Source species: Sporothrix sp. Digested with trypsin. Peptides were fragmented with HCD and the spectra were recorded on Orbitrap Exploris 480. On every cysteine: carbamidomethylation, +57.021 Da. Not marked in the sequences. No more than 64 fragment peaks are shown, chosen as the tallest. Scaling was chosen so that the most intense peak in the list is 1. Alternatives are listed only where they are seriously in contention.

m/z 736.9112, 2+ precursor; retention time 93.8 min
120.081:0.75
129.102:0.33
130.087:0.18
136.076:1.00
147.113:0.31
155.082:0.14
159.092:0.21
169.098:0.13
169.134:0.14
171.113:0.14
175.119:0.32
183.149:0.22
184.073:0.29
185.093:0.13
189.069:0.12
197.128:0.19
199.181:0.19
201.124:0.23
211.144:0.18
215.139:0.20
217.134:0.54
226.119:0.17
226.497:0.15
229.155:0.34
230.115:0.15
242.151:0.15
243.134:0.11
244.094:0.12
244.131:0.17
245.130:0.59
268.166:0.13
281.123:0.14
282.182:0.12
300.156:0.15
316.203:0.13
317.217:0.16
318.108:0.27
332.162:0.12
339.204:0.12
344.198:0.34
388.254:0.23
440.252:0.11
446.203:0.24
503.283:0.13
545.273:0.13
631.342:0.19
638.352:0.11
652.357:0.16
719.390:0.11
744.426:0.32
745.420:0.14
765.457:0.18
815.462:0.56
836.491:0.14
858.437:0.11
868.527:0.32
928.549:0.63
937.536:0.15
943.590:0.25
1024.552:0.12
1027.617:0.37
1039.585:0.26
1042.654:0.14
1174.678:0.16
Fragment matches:
| m/z | ion |
|---|---|
| 147.113 | y1+ +K |
| 317.217 | y3+ +GI |
| 388.254 | y4+ +A |
| 503.283 | y5+ +D |
| 631.342 | y6+ +Q |
| 744.426 | y7+ +I |
| 815.462 | y8+ +A |
| 928.549 | y9+ +L |
| 1027.617 | y10+ +V |
| 1174.678 | y11+ +F |
| 446.203 | b4+ |
| 545.273 | b5+ +V |
| 129.102 | y1-H2O+ |
| 130.087 | y1-NH3+ |
| 184.073 | b2-H2O+ |
| 281.123 | b3-H2O+ |
| 242.151 | AGI internal |
| 244.094 | DAG internal |
| 332.162 | SPF internal |
| 344.198 | PFV internal |
| 120.081 | Imm-F |
Best hit: [+43.0058]-ASPFVLAIQDAGIK [strong]
Modifications: carbamylation on the N-terminus | Monoisotopic mass: 1471.8035 Da | Bond coverage: 10 of 13 | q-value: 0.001 | Measured neutral mass: 1471.808 Da